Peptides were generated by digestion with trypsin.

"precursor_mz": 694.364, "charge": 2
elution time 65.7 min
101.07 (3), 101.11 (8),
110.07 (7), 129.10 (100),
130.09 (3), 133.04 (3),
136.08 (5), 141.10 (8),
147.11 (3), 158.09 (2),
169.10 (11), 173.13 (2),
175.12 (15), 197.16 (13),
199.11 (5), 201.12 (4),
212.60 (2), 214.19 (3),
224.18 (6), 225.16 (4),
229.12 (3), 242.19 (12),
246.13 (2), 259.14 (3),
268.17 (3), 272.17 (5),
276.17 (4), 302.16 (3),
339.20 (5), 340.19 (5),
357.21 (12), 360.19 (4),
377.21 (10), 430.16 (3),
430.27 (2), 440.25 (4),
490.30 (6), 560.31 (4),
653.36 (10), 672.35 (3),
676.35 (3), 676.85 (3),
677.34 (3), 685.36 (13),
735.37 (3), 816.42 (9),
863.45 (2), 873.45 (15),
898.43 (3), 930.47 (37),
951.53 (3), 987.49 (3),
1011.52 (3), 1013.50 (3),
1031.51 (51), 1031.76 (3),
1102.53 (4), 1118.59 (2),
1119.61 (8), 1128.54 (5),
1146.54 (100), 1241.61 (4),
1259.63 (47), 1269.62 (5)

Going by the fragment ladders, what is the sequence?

The precursor m/z of 694.364 at charge 2+ translates to a neutral mass of 1386.713 Da.

For the y series, read from the C-terminus and start from water plus a proton (19.018):
y1 175.12: +156.10 = R
y2 276.17: +101.05 = T
y3 377.21: +101.04 = T
y4 490.30: +113.09 = L/I
y5 653.36: +163.06 = Y
y6 816.42: +163.06 = Y
y7 873.45: +57.03 = G
y8 930.47: +57.02 = G
y9 1031.51: +101.04 = T
y10 1146.54: +115.03 = D
y11 1259.63: +113.09 = L/I
From the last y ion up to MH+: 128.09 = K

b ions: N-terminus first, starting mass one proton (1.007):
b2 242.19: +241.18 = a mass that would fit K + L/I
b3 357.21: +115.02 = D
b ion 735.37: +378.16 = an unread stretch
b ion 898.43: +163.06 = Y
b ion 1011.52: +113.09 = L/I
Final b -> MH+ less water: 358.19 = an unread stretch

For the matched peptide, KLDTGGYYITTR, the calculated mass is 1386.714 Da. These steps cannot tell L from I.

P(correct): 99%
Peak labels:
ion	m/z
a1	101.11
imm. Y	136.08
y1-NH3	158.09
y1	175.12
LD-CO internal	201.12
a2	214.19
b2-H2O	224.18
b2-NH3	225.16
LD internal	229.12
b2	242.19
y2-NH3	259.14
y2	276.17
b3-H2O	339.20
b3-NH3	340.19
b3	357.21
y3-NH3	360.19
y3	377.21
b4-H2O	440.25
y4	490.30
y5	653.36
parent-H2O(2+)	685.36
b7	735.37
y6	816.42
y7	873.45
b8	898.43
y8	930.47
b9	1011.52
y9-H2O	1013.50
y9	1031.51
y10-H2O	1128.54
y10	1146.54
y11-H2O	1241.61
y11	1259.63